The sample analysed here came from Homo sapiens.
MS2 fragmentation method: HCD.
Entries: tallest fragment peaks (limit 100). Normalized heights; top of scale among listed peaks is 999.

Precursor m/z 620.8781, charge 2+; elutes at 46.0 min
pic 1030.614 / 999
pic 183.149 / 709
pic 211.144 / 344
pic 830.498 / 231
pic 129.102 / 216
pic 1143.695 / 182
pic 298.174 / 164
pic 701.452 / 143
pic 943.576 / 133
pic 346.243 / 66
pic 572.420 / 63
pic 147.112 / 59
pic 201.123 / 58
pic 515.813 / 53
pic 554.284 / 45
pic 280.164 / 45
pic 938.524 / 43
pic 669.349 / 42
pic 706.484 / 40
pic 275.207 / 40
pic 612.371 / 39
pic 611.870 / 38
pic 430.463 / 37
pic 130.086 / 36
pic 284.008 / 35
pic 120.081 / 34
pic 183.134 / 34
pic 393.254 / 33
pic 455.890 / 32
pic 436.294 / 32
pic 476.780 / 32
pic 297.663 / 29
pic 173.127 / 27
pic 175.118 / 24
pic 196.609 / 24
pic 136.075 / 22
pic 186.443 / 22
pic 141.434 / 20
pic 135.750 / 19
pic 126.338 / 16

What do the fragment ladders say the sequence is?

The precursor m/z of 620.8781 at charge 2+ translates to a neutral mass of 1239.742 Da.

The y series goes from the C-terminus, and its starting value is water plus a proton (19.018):
y1 147.112: +128.094 = K
y2 275.207: +128.095 = K
y3 346.243: +71.036 = A
y5 572.420: +226.177 = a mass that would fit L/I + L/I
y6 701.452: +129.032 = E
y7 830.498: +129.046 = E
y8 943.576: +113.078 = L/I
y9 1030.614: +87.038 = S
y10 1143.695: +113.081 = L/I
Remainder from the last y ion to MH+: 97.05 = P

We read the b series from the N-terminus, starting from a proton (1.007):
b2 211.144: +210.137 = tentatively L/I + P, order unknown
b3 298.174: +87.030 = S
b(n) 669.349: +371.175 = a stretch of undetermined residues

Sequence with mass gaps: PLSLEE<gap 226.177>AKK. L is written for L/I.

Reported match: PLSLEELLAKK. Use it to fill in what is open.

226.177: LL, 226.168 by calculation
Peptide mass: 1239.744 Da (calculated).

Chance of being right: 99%
Marked peaks: y9+ (1030.614); a2+ (183.149); b2+ (211.144); y7+ (830.498); y1-H2O+ (129.102); y10+ (1143.695); b3+ (298.174); y6+ (701.452); y8+ (943.576); y3+ (346.243); y5+ (572.420); y1+ (147.112); internal LS (201.123); y9++ (515.813); b3-H2O+ (280.164); b6+ (669.349); y2+ (275.207); prec-NH3++ (612.371); prec-H2O++ (611.870); y1-NH3+ (130.086); b4-H2O+ (393.254); internal LS-CO (173.127)